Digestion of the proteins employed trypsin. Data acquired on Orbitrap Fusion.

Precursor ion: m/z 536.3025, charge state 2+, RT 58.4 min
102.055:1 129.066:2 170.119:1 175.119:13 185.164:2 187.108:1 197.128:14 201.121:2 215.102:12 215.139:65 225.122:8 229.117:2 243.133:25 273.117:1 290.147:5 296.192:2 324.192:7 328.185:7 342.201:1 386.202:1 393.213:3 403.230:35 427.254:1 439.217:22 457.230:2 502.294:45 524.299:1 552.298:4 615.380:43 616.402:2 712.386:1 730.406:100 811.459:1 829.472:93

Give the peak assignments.
175.119 y_1, 290.147 y_2, 403.230 y_3, 502.294 y_4, 615.380 y_5, 730.406 y_6, 829.472 y_7, 243.133 b_2, 342.201 b_3, 457.230 b_4, 273.117 y_2-NH3, 386.202 y_3-NH3, 712.386 y_6-H2O, 811.459 y_7-H2O, 225.122 b_2-H2O, 324.192 b_3-H2O, 439.217 b_4-H2O, 552.298 b_5-H2O, 102.055 a_1, 215.139 a_2, 187.108 internal VD-CO, 201.121 internal DL-CO, 215.102 internal VD, 229.117 internal DL, 328.185 internal IVD, 427.254 internal VDLV

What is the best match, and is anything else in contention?
1) EIVDLVLDR | 0.99

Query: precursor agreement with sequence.
Computed m/z 536.3059, giving -6.3 ppm error.

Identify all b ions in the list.
b2, b3 and b4.